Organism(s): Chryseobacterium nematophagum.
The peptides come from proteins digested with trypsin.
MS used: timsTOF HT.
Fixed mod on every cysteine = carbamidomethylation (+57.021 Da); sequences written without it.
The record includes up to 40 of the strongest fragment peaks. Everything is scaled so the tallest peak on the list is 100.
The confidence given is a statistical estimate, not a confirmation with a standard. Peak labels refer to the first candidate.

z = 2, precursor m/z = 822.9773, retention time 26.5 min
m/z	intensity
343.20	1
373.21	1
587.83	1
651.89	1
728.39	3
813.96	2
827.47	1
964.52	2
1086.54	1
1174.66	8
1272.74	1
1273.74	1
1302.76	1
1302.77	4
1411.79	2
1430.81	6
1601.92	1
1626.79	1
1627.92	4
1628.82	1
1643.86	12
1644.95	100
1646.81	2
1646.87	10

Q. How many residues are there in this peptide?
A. 15 residues.

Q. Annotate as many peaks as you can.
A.
1644.95: parent
1174.66: y11
1430.81: y13
728.39: y7
964.52: y9
813.96: parent-H2O^2
1273.74: b12 13C
651.89: y12^2
373.21: y3
827.47: y8
343.20: b3
587.83: y11^2
1302.76: y12
1272.74: b12

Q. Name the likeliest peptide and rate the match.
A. TIQKPIHVALGNPEK
P(correct): 99%

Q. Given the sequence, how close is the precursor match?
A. The error is +2.5 ppm, given a calculated m/z of 822.9752.

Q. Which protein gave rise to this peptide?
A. DUF6759 domain-containing protein (D1632_17920, A0A3M7L626), residues 244 to 258 (shared; other genes: 1).

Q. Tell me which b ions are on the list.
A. b3 and b12.

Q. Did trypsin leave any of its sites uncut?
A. Zero missed sites.